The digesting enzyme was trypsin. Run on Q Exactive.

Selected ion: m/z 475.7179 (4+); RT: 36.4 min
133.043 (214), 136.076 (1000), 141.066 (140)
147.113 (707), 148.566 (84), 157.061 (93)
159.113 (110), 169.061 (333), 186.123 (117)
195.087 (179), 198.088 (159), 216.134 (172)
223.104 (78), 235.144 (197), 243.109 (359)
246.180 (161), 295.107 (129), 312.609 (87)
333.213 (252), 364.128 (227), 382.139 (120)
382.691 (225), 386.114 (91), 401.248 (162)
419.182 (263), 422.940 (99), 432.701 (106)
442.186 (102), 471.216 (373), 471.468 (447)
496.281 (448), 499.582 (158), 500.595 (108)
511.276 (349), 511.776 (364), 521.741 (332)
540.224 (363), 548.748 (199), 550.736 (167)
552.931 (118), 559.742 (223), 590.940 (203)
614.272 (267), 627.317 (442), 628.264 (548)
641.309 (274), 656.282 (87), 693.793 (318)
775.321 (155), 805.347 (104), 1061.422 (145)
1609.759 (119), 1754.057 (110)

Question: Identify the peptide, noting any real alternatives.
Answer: EGGC(cam)SKGKGGSMHMYSVK, firm, 99%

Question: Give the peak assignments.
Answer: y1 at 147.113, y2 at 246.180, y3 at 333.213, y4 at 496.281, y5 at 627.317, y6 2+ at 382.691, y10 2+ at 548.748, y12 2+ at 641.309, y14 3+ at 499.582, y15 3+ at 552.931, y17 3+ at 590.940, b2-H2O at 169.061, b4-H2O at 386.114, b12-H2O 2+ at 559.742, b13-H2O 2+ at 628.264, b14-H2O 2+ at 693.793, b15-H2O 2+ at 775.321, prec-H2O 4+ at 471.216, KG internal at 186.123, SK internal at 216.134, SKGK internal at 401.248, imm C(cam) at 133.043, imm Y at 136.076, prec-H2O 4+ 13C at 471.468